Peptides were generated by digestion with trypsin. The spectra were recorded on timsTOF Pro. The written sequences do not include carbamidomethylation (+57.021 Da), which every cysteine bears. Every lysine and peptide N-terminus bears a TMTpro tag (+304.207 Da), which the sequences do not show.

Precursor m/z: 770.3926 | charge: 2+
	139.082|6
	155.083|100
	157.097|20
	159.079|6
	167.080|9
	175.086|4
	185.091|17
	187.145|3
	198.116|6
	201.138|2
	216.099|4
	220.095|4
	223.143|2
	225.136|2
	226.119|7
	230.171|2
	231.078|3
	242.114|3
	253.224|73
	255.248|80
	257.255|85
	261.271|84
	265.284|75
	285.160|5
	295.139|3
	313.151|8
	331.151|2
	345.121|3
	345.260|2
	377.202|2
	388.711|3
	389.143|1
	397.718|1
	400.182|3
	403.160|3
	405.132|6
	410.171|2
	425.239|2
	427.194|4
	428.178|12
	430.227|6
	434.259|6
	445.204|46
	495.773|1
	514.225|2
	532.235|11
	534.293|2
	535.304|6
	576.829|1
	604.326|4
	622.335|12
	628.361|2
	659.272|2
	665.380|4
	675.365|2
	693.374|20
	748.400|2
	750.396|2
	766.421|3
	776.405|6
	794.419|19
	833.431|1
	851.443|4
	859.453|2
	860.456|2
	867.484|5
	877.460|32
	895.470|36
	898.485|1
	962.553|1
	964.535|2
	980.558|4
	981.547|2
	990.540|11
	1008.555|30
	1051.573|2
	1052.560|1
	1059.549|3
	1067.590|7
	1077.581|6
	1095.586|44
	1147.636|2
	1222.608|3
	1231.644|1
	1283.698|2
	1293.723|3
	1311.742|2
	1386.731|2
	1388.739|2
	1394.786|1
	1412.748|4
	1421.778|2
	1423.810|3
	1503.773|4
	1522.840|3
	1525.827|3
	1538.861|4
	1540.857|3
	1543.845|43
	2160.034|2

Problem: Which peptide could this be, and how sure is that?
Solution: ETSATTLSPGASN (99%)

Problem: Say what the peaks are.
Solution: y2 = 220.095, y5 = 445.204, y6 = 532.235, b1 = 434.259, b2 = 535.304, b3 = 622.335, b4 = 693.374, b5 = 794.419, b6 = 895.470, b7 = 1008.555, b8 = 1095.586, y5-H2O = 427.194, y5-NH3 = 428.178, y6-H2O = 514.225, b3-H2O = 604.326, b4-H2O = 675.365, b5-H2O = 776.405, b6-H2O = 877.460, b7-H2O = 990.540, b8-H2O = 1077.581, b10-H2O = 1231.644, a4 = 665.380, a7 = 980.558, a8 = 1067.590, internal GAS = 216.099, internal PGA = 226.119, internal SPG = 242.114, internal SPGA = 313.151

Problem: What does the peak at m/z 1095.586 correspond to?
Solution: m/z 1095.586 = b8; the first 8 residues (ETSATTLS), charge 1+.

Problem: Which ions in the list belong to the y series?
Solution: y2, y5 and y6.

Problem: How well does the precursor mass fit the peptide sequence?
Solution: Using the theoretical m/z of 770.3947, one obtains an error of -2.7 ppm.

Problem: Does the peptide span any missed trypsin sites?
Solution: No site was missed.